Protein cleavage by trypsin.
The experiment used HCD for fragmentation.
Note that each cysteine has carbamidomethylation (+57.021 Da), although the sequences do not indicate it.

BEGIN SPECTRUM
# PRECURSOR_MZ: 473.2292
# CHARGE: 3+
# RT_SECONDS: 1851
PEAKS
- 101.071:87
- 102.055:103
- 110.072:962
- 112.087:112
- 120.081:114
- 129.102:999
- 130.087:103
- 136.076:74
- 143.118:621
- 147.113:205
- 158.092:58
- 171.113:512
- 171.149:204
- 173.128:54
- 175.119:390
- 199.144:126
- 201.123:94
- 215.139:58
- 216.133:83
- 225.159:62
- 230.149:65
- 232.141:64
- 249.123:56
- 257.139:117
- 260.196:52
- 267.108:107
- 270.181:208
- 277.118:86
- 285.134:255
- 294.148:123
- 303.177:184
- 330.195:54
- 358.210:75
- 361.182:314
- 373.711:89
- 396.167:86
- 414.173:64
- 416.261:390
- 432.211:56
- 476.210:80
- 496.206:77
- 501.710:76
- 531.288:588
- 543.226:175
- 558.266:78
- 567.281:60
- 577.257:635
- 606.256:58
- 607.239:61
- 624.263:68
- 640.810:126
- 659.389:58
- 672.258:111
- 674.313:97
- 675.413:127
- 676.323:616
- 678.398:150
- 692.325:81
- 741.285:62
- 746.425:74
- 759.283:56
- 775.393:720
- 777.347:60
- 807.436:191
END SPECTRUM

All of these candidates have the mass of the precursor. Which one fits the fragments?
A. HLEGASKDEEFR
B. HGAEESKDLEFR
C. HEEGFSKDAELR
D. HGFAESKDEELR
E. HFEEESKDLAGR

E (HFEEESKDLAGR). Totals of matched b and y ions: 2 for A, 3 for B, 3 for C, 2 for D and 14 for E.

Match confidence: confident
Marked peaks: 175.119 = y1, 232.141 = y2, 303.177 = y3, 416.261 = y4, 531.288 = y5, 659.389 = y6, 330.195 = y6++, 373.711 = y7++, 567.281 = y10++, 640.810 = y11++, 285.134 = b2, 414.173 = b3, 672.258 = b5, 501.710 = b8++, 158.092 = y1-NH3, 558.266 = y10-H2O++, 396.167 = b3-H2O, 741.285 = b6-H2O, 257.139 = a2, 102.055 = E immonium, 110.072 = H immonium, 112.087 = R-NH3 immonium, 120.081 = F immonium